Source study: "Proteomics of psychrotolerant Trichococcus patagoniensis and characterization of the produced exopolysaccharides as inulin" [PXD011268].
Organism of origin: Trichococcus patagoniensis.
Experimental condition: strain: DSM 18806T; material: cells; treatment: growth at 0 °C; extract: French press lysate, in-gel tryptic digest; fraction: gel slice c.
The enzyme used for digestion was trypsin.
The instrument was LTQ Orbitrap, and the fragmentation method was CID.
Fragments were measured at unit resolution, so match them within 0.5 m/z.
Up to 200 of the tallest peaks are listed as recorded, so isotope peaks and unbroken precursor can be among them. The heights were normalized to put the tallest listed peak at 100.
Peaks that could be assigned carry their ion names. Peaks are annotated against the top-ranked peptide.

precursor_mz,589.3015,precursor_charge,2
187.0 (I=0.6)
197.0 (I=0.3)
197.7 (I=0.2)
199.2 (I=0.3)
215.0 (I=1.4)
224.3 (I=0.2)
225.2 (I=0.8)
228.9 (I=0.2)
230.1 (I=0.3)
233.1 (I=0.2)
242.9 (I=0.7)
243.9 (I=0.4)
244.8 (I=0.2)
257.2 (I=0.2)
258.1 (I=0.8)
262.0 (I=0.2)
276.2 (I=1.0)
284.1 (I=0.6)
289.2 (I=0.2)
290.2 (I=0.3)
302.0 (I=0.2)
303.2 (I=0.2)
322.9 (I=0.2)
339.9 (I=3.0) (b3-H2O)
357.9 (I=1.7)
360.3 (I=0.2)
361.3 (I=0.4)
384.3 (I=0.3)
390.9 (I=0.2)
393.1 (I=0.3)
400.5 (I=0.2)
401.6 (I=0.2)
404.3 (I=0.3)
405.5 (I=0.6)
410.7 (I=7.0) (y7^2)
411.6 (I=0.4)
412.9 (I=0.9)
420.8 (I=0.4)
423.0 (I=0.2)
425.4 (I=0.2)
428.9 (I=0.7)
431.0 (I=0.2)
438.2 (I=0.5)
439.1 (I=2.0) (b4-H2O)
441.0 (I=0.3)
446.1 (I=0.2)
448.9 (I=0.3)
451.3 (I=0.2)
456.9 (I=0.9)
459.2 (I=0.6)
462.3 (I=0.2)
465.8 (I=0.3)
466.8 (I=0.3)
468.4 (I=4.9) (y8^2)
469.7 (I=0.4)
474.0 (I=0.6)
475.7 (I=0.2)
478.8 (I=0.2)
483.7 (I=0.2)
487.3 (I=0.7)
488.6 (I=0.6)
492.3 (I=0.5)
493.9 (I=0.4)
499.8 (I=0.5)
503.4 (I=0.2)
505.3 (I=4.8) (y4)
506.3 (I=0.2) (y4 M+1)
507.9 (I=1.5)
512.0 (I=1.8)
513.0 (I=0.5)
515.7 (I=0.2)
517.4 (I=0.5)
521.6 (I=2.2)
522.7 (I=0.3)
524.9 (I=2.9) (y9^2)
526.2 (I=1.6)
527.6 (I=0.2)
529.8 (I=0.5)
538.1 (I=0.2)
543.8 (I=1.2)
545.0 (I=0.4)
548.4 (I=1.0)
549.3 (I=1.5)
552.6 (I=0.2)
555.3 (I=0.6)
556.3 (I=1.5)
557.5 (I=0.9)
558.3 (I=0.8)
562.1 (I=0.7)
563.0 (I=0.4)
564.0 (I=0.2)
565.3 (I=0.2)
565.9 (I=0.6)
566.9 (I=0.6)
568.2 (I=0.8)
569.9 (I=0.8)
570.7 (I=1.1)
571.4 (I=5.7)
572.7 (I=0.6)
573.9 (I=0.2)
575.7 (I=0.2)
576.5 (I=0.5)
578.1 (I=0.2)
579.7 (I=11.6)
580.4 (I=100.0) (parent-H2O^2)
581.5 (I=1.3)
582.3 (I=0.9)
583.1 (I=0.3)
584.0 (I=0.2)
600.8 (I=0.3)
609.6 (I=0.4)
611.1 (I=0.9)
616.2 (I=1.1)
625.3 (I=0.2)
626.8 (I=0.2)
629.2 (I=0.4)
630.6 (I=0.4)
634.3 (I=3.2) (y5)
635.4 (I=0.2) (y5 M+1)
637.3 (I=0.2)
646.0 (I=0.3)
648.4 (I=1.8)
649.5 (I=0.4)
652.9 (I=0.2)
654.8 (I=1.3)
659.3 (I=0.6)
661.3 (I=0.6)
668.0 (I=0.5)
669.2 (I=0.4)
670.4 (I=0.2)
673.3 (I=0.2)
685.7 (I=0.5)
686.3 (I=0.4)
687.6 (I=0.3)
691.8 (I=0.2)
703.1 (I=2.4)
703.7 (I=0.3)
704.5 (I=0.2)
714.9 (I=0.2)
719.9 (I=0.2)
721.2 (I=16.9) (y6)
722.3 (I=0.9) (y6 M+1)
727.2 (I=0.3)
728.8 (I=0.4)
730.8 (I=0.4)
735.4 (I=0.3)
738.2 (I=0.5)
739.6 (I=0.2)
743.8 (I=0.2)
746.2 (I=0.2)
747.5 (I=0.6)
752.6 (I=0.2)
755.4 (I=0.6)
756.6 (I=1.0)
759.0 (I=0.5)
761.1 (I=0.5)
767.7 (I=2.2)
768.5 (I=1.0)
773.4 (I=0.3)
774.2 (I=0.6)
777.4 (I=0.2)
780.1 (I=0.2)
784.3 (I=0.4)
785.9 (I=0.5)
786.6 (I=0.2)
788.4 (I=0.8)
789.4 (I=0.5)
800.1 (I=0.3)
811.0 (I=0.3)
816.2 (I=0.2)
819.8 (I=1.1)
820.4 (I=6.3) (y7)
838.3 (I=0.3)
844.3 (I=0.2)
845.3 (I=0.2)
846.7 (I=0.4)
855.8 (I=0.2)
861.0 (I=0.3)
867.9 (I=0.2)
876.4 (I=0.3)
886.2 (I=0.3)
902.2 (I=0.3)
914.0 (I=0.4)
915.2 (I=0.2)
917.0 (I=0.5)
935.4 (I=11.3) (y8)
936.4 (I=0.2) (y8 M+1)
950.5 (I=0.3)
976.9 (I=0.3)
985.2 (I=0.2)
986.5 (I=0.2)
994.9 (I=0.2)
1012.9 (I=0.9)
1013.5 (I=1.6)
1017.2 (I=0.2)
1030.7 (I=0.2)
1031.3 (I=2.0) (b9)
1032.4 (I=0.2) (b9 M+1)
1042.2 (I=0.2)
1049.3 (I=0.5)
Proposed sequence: ELDVSETKEK [confident, 99%]
Elemental formula: C49H84N12O21
Precursor error: +0.9 ppm
Bond coverage: 7 of 9
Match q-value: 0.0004
Protein's organism: Trichococcus patagoniensis